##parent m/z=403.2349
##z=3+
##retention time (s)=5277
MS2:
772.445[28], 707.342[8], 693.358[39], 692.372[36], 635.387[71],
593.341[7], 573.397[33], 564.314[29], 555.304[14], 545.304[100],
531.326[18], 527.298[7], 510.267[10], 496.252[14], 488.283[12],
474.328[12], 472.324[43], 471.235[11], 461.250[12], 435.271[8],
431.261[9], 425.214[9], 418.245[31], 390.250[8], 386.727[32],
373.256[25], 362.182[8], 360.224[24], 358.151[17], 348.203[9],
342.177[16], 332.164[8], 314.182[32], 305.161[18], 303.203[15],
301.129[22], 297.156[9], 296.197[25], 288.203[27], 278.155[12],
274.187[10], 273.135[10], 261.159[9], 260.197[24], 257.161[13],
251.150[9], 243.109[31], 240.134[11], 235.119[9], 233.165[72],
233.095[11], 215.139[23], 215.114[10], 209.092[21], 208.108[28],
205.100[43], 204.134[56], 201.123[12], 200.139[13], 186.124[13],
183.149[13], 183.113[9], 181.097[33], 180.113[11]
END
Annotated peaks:
b2-H2O	208.108
b2-NH3	209.092
y2-NH3	257.161
y2	274.187
b5-H2O 2+	278.155
b3-H2O	305.161
internal PLH	348.203
y3	373.256
y6 2+	386.727
b4-H2O	418.245
y4	472.324
b5-H2O	555.304
y5	635.387
y6	772.445
Match: QPPLHYVVVR (99%)
Modified residues: none | Calculated mass: 1206.6873 Da | Precursor error: -3.7 ppm | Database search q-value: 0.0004 | Protein: 2-succinyl-5-enolpyruvyl-6-hydroxy-3-cyclohexene-1-carboxylate synthase (menD, Q8KBE8) | Protein positions: 311-320 | Neutral mass: 1206.683 Da | Stretches of unproven order: Q1-L4, V9-R10

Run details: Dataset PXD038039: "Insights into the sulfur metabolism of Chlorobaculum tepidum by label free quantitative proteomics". Biological source: Chlorobaculum tepidum TLS. Experimental condition: material: whole cell lysate; time: 40 hours post incubation. For digestion, trypsin was used. Dissociation method: HCD.